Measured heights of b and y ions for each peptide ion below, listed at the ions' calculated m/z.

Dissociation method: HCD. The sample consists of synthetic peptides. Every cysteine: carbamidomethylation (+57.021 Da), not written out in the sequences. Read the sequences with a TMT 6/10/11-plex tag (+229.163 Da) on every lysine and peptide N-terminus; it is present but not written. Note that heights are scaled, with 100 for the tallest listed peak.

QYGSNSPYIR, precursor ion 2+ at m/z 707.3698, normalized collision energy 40
[175.119,100] (y1)
[288.203,12] (y2)
[358.229,61] (b1)
[521.292,21] (b2)
[548.319,24] (y4)
[578.314,15] (b3)
[635.351,13] (y5)
[665.346,18] (b4)
[749.394,5] (y6)
[779.389,34] (b5)
[836.426,4] (y7)
[866.421,32] (b6)
[893.448,21] (y8)
[1056.511,20] (y9)
[1126.537,9] (b8)
[1239.621,8] (b9)

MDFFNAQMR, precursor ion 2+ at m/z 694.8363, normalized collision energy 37
[175.119,63] (y1)
[306.159,11] (y2)
[361.211,25] (b1)
[434.218,7] (y3)
[476.238,89] (b2)
[505.255,12] (y4)
[619.298,12] (y5)
[623.306,72] (b3)
[766.366,16] (y6)
[770.374,51] (b4)
[884.417,61] (b5)
[913.435,100] (y7)
[955.455,39] (b6)
[1028.462,37] (y8)
[1083.513,25] (b7)

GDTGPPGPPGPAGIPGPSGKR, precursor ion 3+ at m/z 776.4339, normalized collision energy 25
[175.119,7] (y1)
[287.192,2] (b1)
[295.203,1] (y3^2)
[387.245,2] (y5^2)
[402.219,38] (b2)
[464.282,93] (y7^2)
[503.266,21] (b3)
[520.824,4] (y8^2)
[549.335,7] (y9^2)
[560.288,32] (b4)
[633.380,13] (y11^2)
[657.341,10] (b5)
[661.891,1] (y12^2)
[710.417,7] (y13^2)
[754.393,3] (b6)
[758.943,36] (y14^2)
[773.483,3] (y5)
[787.454,3] (y15^2)
[811.415,60] (b7)
[830.505,4] (y6)
[835.981,11] (y16^2)
[884.507,27] (y17^2)
[908.468,9] (b8)
[913.018,14] (y18^2)
[927.557,100] (y7)
[963.542,32] (y19^2)
[1021.055,3] (y20^2)
[1040.641,2] (y8)
[1062.542,14] (b10)
[1077.091,9] (b20^2)
[1097.663,6] (y9)
[1230.632,2] (b12)
[1265.753,6] (y11)
[1287.653,8] (b13)
[1322.774,3] (y12)
[1400.737,19] (b14)
[1419.827,10] (y13)

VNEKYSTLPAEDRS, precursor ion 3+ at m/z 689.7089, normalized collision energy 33
[262.151,64] (y2)
[329.239,26] (b1)
[337.659,5] (y6^2)
[377.178,52] (y3)
[465.295,17] (b4^2)
[546.826,24] (b5^2)
[572.324,10] (b3)
[590.342,26] (b6^2)
[640.866,74] (b7^2)
[674.310,45] (y6)
[697.408,100] (b8^2)
[748.401,14] (y11^2)
[781.453,21] (b10^2)
[787.394,10] (y7)
[845.974,40] (b11^2)
[869.944,19] (y13^2)
[888.442,7] (y8)
[903.488,40] (b12^2)
[975.474,12] (y9)
[1138.537,7] (y10)

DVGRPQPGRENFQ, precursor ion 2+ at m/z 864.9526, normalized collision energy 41
[147.076,22] (y1)
[345.197,100] (b1)
[424.206,3] (y7^2)
[441.753,4] (b6^2)
[444.266,23] (b2)
[501.287,17] (b3)
[518.790,3] (b8^2)
[536.762,3] (y9^2)
[537.230,9] (y4)
[596.841,12] (b9^2)
[614.813,2] (y10^2)
[643.323,5] (y11^2)
[657.388,18] (b4)
[661.362,11] (b10^2)
[692.858,82] (y12^2)
[718.384,9] (b11^2)
[750.353,5] (y6)
[754.441,9] (b5)
[791.918,9] (b12^2)
[847.406,42] (y7)
[882.500,8] (b6)
[975.464,5] (y8)
[979.552,3] (b7)
[1072.517,63] (y9)
[1384.708,4] (y12)